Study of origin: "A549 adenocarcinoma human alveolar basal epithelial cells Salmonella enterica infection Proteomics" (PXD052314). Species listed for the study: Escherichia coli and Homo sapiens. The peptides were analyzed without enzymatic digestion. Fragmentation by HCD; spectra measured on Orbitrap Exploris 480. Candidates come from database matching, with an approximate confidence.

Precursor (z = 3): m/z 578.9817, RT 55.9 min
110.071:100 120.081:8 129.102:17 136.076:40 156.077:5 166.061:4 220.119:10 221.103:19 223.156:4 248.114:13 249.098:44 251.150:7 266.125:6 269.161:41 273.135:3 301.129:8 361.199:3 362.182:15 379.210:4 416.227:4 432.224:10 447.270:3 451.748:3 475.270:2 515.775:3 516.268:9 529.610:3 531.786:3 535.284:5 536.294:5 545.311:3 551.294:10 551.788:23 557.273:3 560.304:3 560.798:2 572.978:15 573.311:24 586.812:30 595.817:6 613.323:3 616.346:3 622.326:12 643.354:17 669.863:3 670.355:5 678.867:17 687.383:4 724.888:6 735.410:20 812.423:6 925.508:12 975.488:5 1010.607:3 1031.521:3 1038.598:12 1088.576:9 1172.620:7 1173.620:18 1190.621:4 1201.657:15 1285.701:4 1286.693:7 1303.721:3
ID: QHLIAREAEAAIYHL
Assignment confidence: near certain
Lower-ranked matches: none in contention
Modified residues: none; Chemical formula: C78H123N23O22; Precursor mass error: +1.1 ppm; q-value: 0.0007; Source protein: Pyruvate kinase PKM (PKM, P14618); Residues: 378-392; Order not fixed by the main ion series: R6-E9, H14-L15
Marked peaks: H immonium at 110.071 | Y immonium at 136.076 | b_2-18 at 248.114 | b_2-17 at 249.098 | y_2-18 at 251.150 | b_2 at 266.125 | y_2 at 269.161 | int(YH-28) at 273.135 | int(YH) at 301.129 | b_3-18 at 361.199 | b_3-17 at 362.182 | b_3 at 379.210 | b_7-17(2+) at 416.227 | y_3 at 432.224 | b_8-17(2+) at 451.748 | b_4-17 at 475.270 | b_9-18(2+) at 515.775 | b_9-17(2+) at 516.268 | y_14(3+) at 536.294 | y_4 at 545.311 | b_10-18(2+) at 551.294 | b_10-17(2+) at 551.788 | b_10(2+) at 560.304 | prec-18(3+) at 572.978 | prec-17(3+) at 573.311 | y_10(2+) at 586.812 | b_11(2+) at 595.817 | y_11-18(2+) at 613.323 | y_5 at 616.346 | y_11(2+) at 622.326 | b_12-18(2+) at 643.354 | y_12-18(2+) at 669.863 | y_12-17(2+) at 670.355 | y_12(2+) at 678.867 | y_6 at 687.383 | b_13-18(2+) at 724.888 | y_13(2+) at 735.410 | b_9-17 at 1031.521 | y_10 at 1172.620 | b_11 at 1190.621 | b_12-18 at 1285.701 | b_12-17 at 1286.693 | b_12 at 1303.721